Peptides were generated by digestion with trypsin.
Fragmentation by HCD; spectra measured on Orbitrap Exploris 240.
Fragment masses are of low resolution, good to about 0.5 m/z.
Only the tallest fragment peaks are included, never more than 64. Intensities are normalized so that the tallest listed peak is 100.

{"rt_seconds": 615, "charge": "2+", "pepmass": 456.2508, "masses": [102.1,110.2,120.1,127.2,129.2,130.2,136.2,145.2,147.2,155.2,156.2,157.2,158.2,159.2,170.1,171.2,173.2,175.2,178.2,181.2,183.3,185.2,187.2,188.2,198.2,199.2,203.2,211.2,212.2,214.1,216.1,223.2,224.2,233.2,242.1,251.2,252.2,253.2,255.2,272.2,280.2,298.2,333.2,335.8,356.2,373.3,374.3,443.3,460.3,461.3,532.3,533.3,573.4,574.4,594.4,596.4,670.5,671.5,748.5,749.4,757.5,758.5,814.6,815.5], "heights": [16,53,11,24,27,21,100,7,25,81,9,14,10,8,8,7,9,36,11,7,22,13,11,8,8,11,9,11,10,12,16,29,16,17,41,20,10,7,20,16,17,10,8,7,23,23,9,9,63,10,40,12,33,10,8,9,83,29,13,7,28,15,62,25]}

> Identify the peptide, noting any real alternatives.
PGSPLSPTR
Posterior probability: 99%

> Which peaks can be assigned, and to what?
670.5 is y6, 155.2 is b2, 460.3 is y4, 814.6 is y8, 242.1 is b3, 175.2 is y1, 573.4 is y5, 671.5 is y6 13C, 757.5 is y7, 815.5 is y8 13C, 127.2 is a2, 373.3 is y3, 758.5 is y7 13C, 157.2 is y1-H2O, 214.1 is a3, 574.4 is y5 13C, 461.3 is y4 13C, 443.3 is y4-NH3, 335.8 is y6^2

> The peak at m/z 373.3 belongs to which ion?
The peak at m/z 373.3 is y3: the last 3 residues (PTR), charge 1+.

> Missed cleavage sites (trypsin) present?
No site was missed.

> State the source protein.
Lamin-C isoform X1 (LOC413222, A0A7M7IPV2), residues 31 to 39.